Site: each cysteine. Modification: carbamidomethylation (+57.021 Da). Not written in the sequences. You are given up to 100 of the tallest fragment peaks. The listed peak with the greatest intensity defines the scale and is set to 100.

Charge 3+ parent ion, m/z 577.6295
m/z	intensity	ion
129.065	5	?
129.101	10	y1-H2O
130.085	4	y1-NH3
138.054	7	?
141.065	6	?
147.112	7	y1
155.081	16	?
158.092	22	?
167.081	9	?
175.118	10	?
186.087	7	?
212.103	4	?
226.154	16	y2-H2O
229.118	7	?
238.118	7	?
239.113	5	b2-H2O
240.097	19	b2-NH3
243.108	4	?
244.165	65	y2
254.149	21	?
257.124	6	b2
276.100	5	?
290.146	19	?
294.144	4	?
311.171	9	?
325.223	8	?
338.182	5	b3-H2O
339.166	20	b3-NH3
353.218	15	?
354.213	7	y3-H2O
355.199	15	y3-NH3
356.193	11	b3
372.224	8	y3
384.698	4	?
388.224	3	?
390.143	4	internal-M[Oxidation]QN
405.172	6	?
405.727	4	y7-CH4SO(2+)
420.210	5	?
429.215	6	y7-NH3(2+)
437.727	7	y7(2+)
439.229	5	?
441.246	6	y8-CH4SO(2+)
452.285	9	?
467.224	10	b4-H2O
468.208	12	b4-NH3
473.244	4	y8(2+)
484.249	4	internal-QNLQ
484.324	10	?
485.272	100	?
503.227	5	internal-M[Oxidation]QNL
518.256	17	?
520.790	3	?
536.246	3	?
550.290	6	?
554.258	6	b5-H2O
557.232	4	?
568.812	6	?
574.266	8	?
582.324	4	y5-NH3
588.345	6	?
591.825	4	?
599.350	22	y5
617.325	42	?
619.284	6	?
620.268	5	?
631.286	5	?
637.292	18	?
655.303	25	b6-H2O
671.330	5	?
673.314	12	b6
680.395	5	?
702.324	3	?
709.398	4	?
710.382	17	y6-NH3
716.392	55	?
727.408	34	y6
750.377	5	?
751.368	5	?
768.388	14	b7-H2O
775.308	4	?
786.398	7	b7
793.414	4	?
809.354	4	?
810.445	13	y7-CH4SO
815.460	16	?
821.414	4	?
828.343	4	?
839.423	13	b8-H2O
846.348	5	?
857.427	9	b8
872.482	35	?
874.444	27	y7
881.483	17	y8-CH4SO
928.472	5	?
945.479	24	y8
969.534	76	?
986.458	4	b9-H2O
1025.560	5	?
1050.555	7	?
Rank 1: QQVESTLAM[Oxidation]QNLQPK (firm, 99%)
Modifications: oxidation on M9; Molecular formula: C72H123N21O26S; Monoisotopic mass: 1729.8669 Da; Matched intensity: 42%; Backbone bonds with an ion: 10 of 14; Observed mass: 1729.867 Da; Stretches of unproven order: E4-T6, N11-L12

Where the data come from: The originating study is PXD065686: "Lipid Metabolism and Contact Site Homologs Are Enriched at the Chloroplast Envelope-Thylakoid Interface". This one is from Lathyrus oleraceus. Sample details: material: chloroplast membrane fraction; extract: sucrose gradient membrane fraction, in-gel tryptic digest. Digest: trypsin. Note that the instrument was Orbitrap Eclipse.